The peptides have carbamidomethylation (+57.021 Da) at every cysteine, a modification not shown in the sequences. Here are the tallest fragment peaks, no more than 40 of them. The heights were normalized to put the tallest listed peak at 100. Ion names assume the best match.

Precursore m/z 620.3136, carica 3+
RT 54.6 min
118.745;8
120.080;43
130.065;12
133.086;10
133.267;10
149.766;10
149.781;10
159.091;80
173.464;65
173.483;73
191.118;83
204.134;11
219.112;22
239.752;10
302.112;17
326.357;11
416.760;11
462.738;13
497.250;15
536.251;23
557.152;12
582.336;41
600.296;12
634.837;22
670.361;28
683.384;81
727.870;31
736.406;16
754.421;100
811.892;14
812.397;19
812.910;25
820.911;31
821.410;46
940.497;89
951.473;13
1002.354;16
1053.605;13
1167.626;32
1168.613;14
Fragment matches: 204.134 is y2 +GK, 582.336 is y6, 683.384 is y7 +T, 754.421 is y8 +A, 940.497 is y9 +W, 1167.626 is y12 +GGL, 634.837 is y13++ +T, 670.361 is y14++ +A, 727.870 is y15++ +D, 820.911 is y16++ +W, 219.112 is b2 +AF, 736.406 is y8-H2O, 812.397 is y16-NH3++, 191.118 is a2, 302.112 is internal WD, 120.080 is F immonium, 159.091 is W immonium, 821.410 is y16++ 13C
Shortlist:
- AFWDATGGLWATGALHGK	99%
Formula: C87H123N23O23 | Theoretical neutral mass: 1857.9162 Da | Bonds covered: 10 of 17 | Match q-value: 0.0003 | Protein match: Ubiquitinated histone-like protein Uhp1 (obr1, B6K0X9) | Residues: 148-165 | Species: Schizosaccharomyces japonicus | Stretches of unproven order: A1-F2, G7-L9, G13-H16, G17-K18

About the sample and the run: The biological source of the sample is Schizosaccharomyces japonicus. Experimental condition: material: vegetative cells; genotype: Pab2-TurboID fusion; treatment: bait: Pab2-TurboID proximity labeling; extract: streptavidin enrichment of biotinylated proteins. Proteins were subjected to digestion with trypsin. Acquisition: HCD on Orbitrap Fusion.